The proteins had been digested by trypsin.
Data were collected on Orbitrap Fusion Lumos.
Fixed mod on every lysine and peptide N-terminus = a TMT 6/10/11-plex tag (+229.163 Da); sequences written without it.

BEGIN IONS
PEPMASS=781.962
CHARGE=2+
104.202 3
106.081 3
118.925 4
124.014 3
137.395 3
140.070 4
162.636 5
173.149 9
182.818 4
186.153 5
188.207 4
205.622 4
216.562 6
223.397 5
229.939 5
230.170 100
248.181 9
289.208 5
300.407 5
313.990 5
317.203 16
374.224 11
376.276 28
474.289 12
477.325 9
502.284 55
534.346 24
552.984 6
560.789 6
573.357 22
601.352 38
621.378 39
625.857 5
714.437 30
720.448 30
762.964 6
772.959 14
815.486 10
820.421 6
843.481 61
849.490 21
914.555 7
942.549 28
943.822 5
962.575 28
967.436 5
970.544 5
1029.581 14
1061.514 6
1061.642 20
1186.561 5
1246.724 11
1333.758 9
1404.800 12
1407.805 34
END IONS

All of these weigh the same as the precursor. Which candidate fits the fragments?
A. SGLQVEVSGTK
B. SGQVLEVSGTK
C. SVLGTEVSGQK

Answer: B (SGQVLEVSGTK). Matched b and y ion counts: 13 for A, 17 for B and 4 for C.

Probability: 99%
Peak annotations: y1 376.276, y2 477.325, y3 534.346, y4 621.378, y5 720.448, y6 849.490, y7 962.575, y8 1061.642, y10 1246.724, b1 317.203, b2 374.224, b3 502.284, b4 601.352, b5 714.437, b6 843.481, b7 942.549, b8 1029.581, a1 289.208, a3 474.289, a4 573.357, a6 815.486, a7 914.555, precursor-H2O++ 772.959, cleaved tag 230.170